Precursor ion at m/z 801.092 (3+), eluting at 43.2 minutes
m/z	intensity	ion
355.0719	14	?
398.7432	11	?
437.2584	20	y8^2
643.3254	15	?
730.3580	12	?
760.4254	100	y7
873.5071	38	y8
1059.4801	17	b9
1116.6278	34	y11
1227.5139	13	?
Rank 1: DVSTQQWVDLLGSVLPTQSVTK
ID confidence: weak
Alternatives: none found
Precursor neutral mass: 2400.254 Da

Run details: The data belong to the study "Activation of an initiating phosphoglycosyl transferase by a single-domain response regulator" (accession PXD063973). Organism of origin: Myxococcus xanthus DK 1622. Recorded for this sample: strain: DK1622 background; material: cells. The protease here was trypsin. Instrument and fragmentation method: Orbitrap Exploris 480, HCD.